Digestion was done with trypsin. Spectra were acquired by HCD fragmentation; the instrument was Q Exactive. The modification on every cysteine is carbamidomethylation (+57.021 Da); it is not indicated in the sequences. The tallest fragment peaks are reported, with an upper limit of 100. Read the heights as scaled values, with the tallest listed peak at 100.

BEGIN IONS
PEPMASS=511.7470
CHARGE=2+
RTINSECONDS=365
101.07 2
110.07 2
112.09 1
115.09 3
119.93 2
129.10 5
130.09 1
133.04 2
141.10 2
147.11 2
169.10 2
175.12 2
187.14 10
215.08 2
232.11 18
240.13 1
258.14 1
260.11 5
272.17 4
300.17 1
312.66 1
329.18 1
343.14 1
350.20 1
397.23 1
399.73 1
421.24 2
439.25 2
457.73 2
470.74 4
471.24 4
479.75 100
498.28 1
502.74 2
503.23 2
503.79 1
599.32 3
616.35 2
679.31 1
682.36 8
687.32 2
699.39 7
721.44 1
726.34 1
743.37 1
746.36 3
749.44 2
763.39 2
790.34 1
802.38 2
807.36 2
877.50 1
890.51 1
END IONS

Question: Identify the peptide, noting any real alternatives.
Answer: CVM[Oxidation]TSRPR
ID confidence: almost certain

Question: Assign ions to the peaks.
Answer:
- 112.09: R-NH3 immonium
- 133.04: a_1
- 175.12: y_1
- 232.11: a_2
- 260.11: b_2
- 272.17: y_2
- 300.17: y_5-NH3²⁺
- 343.14: b_3-CH4SO
- 479.75: prec-CH4SO²⁺
- 498.28: y_4-NH3
- 502.74: prec-H2O²⁺
- 503.23: prec-NH3²⁺
- 599.32: y_5-NH3
- 616.35: y_5
- 687.32: b_6-CH4SO
- 699.39: y_6-CH4SO
- 746.36: y_6-NH3
- 763.39: y_6

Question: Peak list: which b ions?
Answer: b2.

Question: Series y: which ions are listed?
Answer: y1, y2, y5 and y6.